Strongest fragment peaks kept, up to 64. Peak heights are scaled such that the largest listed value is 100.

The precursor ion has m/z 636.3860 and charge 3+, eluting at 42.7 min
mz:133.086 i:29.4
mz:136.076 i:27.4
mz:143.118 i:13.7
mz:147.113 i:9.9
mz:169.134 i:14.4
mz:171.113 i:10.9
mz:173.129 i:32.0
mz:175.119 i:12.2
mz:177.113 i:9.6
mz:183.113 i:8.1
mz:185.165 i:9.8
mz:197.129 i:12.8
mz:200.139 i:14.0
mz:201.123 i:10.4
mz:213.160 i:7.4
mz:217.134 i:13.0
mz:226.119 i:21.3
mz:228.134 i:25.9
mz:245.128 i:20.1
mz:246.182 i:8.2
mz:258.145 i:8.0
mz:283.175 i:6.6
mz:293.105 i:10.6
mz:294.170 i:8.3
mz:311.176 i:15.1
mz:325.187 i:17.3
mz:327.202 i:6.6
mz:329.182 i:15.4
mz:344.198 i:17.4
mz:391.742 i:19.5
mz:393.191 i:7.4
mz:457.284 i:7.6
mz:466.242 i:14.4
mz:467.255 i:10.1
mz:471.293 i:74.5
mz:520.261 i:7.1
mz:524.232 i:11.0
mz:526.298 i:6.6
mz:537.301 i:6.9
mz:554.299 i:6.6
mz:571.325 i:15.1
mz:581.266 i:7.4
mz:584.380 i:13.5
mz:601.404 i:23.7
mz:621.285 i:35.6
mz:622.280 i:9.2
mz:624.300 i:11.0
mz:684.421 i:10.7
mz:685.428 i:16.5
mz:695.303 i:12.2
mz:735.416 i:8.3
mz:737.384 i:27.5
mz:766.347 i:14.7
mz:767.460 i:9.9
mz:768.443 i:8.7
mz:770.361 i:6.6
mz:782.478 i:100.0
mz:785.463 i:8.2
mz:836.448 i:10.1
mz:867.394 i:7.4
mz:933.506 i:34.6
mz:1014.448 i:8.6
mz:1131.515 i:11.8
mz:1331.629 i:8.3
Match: LNTLPFVLNIPTLPQVK
Estimated confidence: very high, 99%
Calculated monoisotopic mass: 1906.1292 Da
Error: +3.7 ppm
Share of listed intensity explained: 39%
Cleavages seen: 9 of 16
Observed mass: 1906.136 Da
Peak labels: y7 = 782.48; y4 = 471.29; b2 = 228.13; y7++ = 391.74; int PFV = 344.20; int NIP = 325.19; y6 = 685.43; b3 = 329.18; b3-H2O = 311.18; int PFVLN = 571.33; a2 = 200.14; y5 = 584.38; y1 = 147.11; b7 = 785.46; y2 = 246.18; int LPFV = 457.28; int PTLPQ = 537.30; int VLN = 327.20

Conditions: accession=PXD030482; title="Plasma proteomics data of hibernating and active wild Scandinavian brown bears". Organism of origin: Ursus arctos arctos. Sample details: material: blood plasma (EDTA); extract: 50K MWCO filter permeate. Digest: trypsin. Fragmentation by HCD; spectra measured on Q Exactive HF.